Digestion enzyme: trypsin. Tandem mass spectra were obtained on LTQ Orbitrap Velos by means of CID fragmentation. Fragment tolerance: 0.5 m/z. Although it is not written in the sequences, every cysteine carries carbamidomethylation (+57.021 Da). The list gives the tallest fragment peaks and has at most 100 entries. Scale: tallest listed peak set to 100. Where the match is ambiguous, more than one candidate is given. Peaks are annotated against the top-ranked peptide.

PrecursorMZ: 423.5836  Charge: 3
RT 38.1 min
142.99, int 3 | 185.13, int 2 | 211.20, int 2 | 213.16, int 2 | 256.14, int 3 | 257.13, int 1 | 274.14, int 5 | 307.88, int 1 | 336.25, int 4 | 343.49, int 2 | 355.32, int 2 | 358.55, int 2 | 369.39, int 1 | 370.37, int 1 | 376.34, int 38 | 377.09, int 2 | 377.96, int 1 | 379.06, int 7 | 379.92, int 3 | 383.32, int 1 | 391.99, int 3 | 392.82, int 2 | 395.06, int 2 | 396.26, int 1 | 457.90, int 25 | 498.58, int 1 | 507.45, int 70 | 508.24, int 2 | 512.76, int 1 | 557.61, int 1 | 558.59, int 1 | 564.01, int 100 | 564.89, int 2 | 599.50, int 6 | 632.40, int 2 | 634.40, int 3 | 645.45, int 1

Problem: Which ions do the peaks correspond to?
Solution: 564.01 -> y10²⁺, 507.45 -> y9²⁺, 376.34 -> y10³⁺ or b8²⁺, 457.90 -> y8²⁺, 599.50 -> y11²⁺, 336.25 -> y6²⁺, 256.14 -> b3, 142.99 -> b2

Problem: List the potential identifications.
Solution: AAIVNEGPTLKR
Est. probability: 0.99
Other candidates: n/a

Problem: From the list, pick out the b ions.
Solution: b2 and b3.